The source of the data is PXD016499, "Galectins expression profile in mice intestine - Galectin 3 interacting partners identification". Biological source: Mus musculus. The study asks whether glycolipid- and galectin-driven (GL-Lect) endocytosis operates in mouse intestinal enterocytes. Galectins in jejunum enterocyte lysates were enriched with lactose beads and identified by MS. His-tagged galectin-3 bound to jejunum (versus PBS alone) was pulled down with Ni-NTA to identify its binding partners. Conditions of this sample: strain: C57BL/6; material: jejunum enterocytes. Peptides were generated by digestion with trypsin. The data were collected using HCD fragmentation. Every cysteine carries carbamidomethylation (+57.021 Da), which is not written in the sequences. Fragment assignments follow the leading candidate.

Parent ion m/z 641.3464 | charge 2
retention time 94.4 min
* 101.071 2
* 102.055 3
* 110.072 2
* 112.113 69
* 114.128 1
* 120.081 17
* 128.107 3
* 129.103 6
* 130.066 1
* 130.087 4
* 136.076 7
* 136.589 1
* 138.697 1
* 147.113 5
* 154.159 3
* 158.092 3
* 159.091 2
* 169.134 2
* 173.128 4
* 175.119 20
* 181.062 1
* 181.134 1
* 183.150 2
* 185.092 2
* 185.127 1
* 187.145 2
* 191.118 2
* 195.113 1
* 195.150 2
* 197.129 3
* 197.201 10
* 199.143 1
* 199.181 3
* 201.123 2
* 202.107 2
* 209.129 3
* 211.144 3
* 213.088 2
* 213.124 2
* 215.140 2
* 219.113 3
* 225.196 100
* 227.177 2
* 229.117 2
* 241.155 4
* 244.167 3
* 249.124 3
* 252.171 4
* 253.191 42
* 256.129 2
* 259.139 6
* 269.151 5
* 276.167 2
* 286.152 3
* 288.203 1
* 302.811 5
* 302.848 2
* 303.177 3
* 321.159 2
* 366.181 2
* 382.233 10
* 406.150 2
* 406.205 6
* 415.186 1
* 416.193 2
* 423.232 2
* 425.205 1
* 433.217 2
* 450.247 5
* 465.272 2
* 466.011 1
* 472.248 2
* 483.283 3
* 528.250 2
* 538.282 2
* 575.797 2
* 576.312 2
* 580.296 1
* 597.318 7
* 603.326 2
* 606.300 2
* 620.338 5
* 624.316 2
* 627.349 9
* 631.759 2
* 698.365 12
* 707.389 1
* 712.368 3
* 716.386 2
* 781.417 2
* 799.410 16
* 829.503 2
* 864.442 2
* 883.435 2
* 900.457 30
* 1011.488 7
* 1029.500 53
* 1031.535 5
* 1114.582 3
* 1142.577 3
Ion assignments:
immonium Q 101.07
immonium E 102.06
a1 112.11
immonium F 120.08
y1-NH3 158.09
y1 175.12
a2 225.20
internal TF 249.12
b2 253.19
y2-NH3 286.15
y2 303.18
b3 382.23
y3-NH3 433.22
y3 450.25
b4-H2O 465.27
b4 483.28
y4 597.32
y5 698.37
y6 799.41
y7-NH3 883.44
y7 900.46
y8-H2O 1011.49
y8 1029.50
y9 1142.58
Candidate sequences:
- (+26)-ILETTTFFQR (prob. 85%)
- other (prob. 15%)
Mods: an acetaldehyde adduct on the N-terminus
Calculated mass: 1280.6765 Da
Precursor error: +1.4 ppm
Bonds covered: 9 of 9
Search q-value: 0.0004
Measured neutral mass: 1280.678 Da
Order not fixed by the main ion series: none